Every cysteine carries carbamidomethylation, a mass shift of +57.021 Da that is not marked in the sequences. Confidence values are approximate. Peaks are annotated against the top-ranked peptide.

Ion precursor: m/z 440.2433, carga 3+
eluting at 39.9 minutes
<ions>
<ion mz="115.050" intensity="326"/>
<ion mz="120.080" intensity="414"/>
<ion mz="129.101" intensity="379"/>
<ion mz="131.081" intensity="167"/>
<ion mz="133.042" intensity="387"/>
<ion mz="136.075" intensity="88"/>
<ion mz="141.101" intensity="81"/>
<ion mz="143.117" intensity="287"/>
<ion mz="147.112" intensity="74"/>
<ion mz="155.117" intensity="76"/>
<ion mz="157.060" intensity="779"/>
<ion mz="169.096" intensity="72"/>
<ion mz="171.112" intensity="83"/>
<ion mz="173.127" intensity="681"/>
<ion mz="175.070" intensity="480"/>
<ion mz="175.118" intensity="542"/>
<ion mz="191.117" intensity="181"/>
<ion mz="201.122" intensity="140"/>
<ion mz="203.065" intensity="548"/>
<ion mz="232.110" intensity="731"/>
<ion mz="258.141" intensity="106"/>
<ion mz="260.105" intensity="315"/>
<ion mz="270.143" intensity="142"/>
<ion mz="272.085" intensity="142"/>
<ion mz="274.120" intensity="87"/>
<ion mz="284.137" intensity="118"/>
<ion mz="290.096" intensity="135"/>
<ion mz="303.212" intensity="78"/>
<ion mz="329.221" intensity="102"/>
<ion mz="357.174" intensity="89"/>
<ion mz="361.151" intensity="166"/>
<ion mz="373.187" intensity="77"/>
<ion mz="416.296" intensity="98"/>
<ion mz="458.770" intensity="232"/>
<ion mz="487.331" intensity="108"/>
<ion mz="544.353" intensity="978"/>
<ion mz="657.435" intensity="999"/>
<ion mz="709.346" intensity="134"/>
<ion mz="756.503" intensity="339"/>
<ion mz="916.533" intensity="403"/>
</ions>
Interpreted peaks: 657.44 = y6, 544.35 = y5, 232.11 = internal CV-28, 173.13 = internal SI-28, 203.07 = b2, 175.12 = y1, 175.07 = a2, 916.53 = y8, 133.04 = imm. C(cam), 756.50 = y7, 260.11 = internal CV, 143.12 = internal LG-28, 458.77 = y8^2, 361.15 = internal SIC, 272.09 = b3-18, 201.12 = internal SI, 290.10 = b3, 487.33 = y4, 329.22 = y6^2, 416.30 = y3, 274.12 = internal IC, 171.11 = internal LG, 303.21 = y2, 373.19 = internal ICV
Sequence: SDSICVLGALKR (confident)
Modified residues: only the fixed ones
Formula: C55H99N17O18S
Precursor error: +0.5 ppm
Matched intensity: 72%
Cleavages seen: 10 of 11
Protein: Uncharacterized protein (PTTT1_LOCUS10395, A0A8J9S234)
Observed mass: 1317.708 Da
Residues the ladder does not order: S1-D2

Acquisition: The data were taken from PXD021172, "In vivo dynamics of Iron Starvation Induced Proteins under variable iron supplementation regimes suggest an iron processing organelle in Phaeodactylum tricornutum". Derived from Phaeodactylum tricornutum. The sample: material: cells. Cleavage enzyme: trypsin. Instrument = Q Exactive Plus.